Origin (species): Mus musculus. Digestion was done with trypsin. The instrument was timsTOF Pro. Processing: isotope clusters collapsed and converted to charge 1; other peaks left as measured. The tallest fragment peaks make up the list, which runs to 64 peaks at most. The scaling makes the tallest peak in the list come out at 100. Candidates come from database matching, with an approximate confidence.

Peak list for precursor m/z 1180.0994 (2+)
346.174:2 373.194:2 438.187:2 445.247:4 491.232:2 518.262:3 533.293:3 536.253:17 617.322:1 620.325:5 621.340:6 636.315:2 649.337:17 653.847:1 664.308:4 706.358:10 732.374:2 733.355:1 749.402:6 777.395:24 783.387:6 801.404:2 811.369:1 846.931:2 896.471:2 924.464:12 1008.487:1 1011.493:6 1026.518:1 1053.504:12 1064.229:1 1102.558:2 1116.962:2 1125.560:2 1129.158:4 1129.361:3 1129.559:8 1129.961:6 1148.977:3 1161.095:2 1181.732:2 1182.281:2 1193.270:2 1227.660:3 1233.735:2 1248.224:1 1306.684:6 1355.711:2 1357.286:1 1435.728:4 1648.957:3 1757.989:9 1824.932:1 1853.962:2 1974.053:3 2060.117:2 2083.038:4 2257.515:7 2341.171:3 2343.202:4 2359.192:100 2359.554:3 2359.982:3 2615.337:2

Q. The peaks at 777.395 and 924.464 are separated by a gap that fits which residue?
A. Spacing 147.069 -> phenylalanine (F), residue mass 147.068.

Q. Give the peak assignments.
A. 533.293 is y5 | 620.325 is y6 +S | 783.387 is y7 +Y | 896.471 is y8 +L | 1011.493 is y9 +D | 1306.684 is y12 +PVV | 653.847 is y12 2+ | 1435.728 is y13 +E | 2083.038 is y19 | 536.253 is b4 | 649.337 is b5 +L | 706.358 is b6 +G | 777.395 is b7 +A | 924.464 is b8 +F | 1053.504 is b9 +E | 846.931 is y16-H2O 2+ | 621.340 is a5 | 749.402 is a7 | 2359.192 is precursor

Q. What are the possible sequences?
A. IYC[Carbamidomethyl]VLGAFEPVVDLYSSLDAK
Match confidence: near certain